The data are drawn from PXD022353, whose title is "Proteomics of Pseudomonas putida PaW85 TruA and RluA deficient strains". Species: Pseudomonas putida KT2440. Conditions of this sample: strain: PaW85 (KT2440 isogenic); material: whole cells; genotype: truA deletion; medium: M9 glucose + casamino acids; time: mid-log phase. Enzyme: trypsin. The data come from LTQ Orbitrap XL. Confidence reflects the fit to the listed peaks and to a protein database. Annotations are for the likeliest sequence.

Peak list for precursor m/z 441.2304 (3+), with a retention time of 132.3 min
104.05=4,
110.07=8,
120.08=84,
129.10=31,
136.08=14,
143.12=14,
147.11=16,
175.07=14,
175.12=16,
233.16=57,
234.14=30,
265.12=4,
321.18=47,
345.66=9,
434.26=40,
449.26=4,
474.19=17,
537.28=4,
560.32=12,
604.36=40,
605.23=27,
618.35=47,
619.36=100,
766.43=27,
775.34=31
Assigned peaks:
y3	321.18
y4	434.26
y6	604.36
y1-H2O	129.10
b7	775.34
y2	234.14
b5	605.23
b4	474.19
y1	147.11
a2	175.07
y10²⁺	560.32
immonium M	104.05
Leading candidate: DSDRMLGILSSK (confidence 99%)
Formula: C54H96N16O20S | Share of listed intensity explained: 44% | From protein: Septum site-determining protein MinD (minD, Q88M42) | Measured neutral mass: 1320.669 Da | Residues whose order the peaks leave open: D1-S2, D3-R4